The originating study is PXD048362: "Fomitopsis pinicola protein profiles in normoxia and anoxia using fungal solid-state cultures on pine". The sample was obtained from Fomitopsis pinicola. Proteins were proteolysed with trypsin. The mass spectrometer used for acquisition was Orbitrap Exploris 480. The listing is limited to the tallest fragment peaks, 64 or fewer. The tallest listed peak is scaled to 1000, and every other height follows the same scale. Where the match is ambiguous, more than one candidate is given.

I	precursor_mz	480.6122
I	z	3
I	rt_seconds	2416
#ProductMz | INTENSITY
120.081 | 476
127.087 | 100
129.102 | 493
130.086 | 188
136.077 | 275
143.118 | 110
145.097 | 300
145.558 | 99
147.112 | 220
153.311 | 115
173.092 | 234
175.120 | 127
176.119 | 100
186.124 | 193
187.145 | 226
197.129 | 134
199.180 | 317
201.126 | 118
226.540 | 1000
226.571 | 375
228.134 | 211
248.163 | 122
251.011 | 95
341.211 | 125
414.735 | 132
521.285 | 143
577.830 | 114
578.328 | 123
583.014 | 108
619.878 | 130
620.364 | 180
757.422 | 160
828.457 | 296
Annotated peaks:
| m/z | ion |
|---|---|
| 147.112 | y1 +K |
| 248.163 | y2 +T |
| 620.364 | y6 |
| 757.422 | y7 +H |
| 828.457 | y8 +A |
| 414.735 | y8++ |
| 521.285 | y10++ +NV |
| 577.830 | y11++ +I |
| 173.092 | b2 +AT |
| 129.102 | y1-H2O |
| 130.086 | y1-NH3 |
| 145.097 | a2 |
| 578.328 | y11++ iso1 |
Interpretation: ATLINVAHTSLATK, 0.99
Mods: none
Molecular formula: C63H110N18O20
Precursor error: +0.3 ppm
Explained intensity: 38%
Measured neutral mass: 1438.815 Da
Order not fixed by the main ion series: A1-T2, N5-V6, T9-A12